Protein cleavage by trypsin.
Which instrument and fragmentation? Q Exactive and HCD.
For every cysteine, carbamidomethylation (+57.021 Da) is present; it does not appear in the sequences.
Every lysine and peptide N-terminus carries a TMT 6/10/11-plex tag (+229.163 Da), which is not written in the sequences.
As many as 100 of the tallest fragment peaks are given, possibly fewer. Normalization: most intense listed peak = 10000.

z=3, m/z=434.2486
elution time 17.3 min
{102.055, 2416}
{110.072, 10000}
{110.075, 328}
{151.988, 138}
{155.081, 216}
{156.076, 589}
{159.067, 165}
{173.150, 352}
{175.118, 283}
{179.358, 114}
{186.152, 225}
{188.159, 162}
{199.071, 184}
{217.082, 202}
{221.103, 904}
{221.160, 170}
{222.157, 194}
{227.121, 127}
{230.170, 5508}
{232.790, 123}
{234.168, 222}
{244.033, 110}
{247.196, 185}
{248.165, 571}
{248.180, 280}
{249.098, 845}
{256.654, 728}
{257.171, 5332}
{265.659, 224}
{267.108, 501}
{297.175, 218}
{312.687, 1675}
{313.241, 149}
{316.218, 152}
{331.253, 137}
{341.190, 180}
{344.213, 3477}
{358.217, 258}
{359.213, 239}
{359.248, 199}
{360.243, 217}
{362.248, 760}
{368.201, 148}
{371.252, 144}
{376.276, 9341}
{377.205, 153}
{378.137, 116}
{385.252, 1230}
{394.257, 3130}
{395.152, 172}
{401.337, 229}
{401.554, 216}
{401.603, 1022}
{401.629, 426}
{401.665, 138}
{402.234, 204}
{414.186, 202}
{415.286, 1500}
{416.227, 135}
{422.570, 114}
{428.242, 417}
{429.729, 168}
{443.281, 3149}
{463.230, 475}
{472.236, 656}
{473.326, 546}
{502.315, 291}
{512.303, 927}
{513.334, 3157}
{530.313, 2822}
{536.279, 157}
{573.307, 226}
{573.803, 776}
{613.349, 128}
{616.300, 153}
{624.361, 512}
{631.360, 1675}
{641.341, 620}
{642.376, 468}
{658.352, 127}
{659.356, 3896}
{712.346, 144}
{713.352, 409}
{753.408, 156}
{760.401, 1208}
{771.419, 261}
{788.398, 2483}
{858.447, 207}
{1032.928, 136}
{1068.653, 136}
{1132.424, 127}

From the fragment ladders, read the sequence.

The precursor m/z of 434.2486 at charge 3+ translates to a neutral mass of 1299.724 Da.

The y series goes from the C-terminus, and its starting value is water plus a proton (19.018):
y1 376.276: +357.258 = K(+229.16)
y2 513.334: +137.058 = H
y3 642.376: +129.042 = E
y4 771.419: +129.043 = E
y5 858.447: +87.028 = S
Interval from the last y ion to the full peptide (MH+): 442.28 = a gap that fits G + R, or N + V, after taking off the terminal +229.16 (order open)

The b ladder begins at 1.007 (a proton) and is read from the N-terminus:
b1 344.213: +343.206 = N with the terminal +229.16
b2 443.281: +99.068 = V
b3 530.313: +87.032 = S
b4 659.356: +129.043 = E
b5 788.398: +129.042 = E
From the end of the b ladder to the whole peptide (MH+, less water): 494.32 = a gap that fits H + K(+229.16) (order open)

The peptide NVSEEHK is the match, with a theoretical mass of 1299.719 Da.

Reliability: 0.99
Assignments:
102.055	imm E
110.072	imm H
199.071	int SE-H2O
217.082	int SE
230.170	intact tag
249.098	int EH-H2O
257.171	y2(2+)
267.108	int EH
312.687	y3-H2O(2+)
316.218	a1
344.213	b1
359.248	y1-NH3
376.276	y1
377.205	y4-H2O(2+)
415.286	a2
428.242	p-H2O(3+)
429.729	y5(2+)
443.281	b2
463.230	b6(2+)
502.315	a3
512.303	b3-H2O
513.334	y2
530.313	b3
624.361	y3-H2O
631.360	a4
641.341	b4-H2O
642.376	y3
659.356	b4
753.408	y4-H2O
760.401	a5
771.419	y4
788.398	b5
858.447	y5